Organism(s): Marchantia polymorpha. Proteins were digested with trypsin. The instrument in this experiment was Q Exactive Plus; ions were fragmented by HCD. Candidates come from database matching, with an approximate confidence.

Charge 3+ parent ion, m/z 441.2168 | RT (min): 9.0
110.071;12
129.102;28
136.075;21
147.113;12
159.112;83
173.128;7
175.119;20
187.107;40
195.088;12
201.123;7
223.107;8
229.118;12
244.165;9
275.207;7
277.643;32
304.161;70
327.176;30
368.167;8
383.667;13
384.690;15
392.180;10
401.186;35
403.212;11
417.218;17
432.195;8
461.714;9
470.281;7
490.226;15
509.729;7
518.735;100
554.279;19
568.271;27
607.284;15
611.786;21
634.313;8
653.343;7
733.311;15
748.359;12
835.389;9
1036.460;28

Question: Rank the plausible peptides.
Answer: {"VSVGGSSNSKDER": "99%"}

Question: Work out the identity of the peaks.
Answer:
159.11,a2
175.12,y1
187.11,b2
304.16,y2
461.71,y8 2+
490.23,y9 2+
509.73,y10-H2O 2+
518.74,y10 2+
568.27,y11 2+
611.79,y12 2+
634.31,y5
748.36,y6
835.39,y7
1036.46,y10

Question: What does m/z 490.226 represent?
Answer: The signal at m/z 490.226 is annotated y9 2+: the last 9 residues (GSSNSKDER), charge 2+.

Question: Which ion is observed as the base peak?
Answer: The ion observed at m/z 518.735 is y10 2+. It represents the last 10 residues (GGSSNSKDER), charge 2+.

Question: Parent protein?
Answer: Rab3 GTPase-activating protein catalytic subunit (AXG93_2016s1320, A0A176VVE6), residues 941 to 953.